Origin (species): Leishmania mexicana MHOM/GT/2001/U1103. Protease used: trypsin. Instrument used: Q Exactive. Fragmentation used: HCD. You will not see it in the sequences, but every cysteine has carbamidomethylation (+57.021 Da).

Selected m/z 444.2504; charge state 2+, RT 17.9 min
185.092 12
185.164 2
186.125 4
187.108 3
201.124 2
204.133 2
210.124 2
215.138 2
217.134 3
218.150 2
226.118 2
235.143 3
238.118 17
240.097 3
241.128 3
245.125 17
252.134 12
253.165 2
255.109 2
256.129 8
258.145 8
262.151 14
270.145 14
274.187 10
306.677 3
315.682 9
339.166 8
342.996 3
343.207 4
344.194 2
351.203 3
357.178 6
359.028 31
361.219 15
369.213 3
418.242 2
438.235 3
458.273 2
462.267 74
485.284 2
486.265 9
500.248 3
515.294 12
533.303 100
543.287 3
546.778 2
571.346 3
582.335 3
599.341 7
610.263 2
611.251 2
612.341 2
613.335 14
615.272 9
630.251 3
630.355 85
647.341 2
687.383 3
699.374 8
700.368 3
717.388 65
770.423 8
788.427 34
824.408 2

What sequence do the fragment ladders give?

The precursor ion at m/z 444.2504 carries charge 2+, so its neutral mass is 886.486 Da.

y series, reading in from the C-terminus, initial value water plus a proton (19.018):
y2 262.151: +243.133 = a mass that would fit D + K, or R + S
y3 361.219: +99.068 = V
y4 462.267: +101.048 = T
y5 533.303: +71.036 = A
y6 630.355: +97.052 = P
y7 717.388: +87.033 = S
y8 788.427: +71.039 = A
From the last y ion up to MH+: 99.07 = V

Sequence with mass gaps: VASPATV[243.133 Da].

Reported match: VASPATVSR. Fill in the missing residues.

243.133 Da is SR, whose residues add up to 243.133.
Calculated mass 886.487 Da; observed 886.486 Da.

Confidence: 0.99
Peaks accounted for: 185.092 -> internal SP, 187.108 -> internal VS, 201.124 -> internal TV, 238.118 -> internal ASP-18, 245.125 -> y2-17, 252.134 -> internal PAT-18, 256.129 -> internal ASP, 258.145 -> b3, 262.151 -> y2, 270.145 -> internal PAT, 306.677 -> y6-18^2+, 315.682 -> y6^2+, 343.207 -> y3-18, 344.194 -> y3-17, 357.178 -> internal SPAT, 361.219 -> y3, 369.213 -> internal PATV, 462.267 -> y4, 515.294 -> y5-18, 533.303 -> y5, 612.341 -> y6-18, 613.335 -> y6-17, 630.355 -> y6, 699.374 -> y7-18, 700.368 -> y7-17, 717.388 -> y7, 788.427 -> y8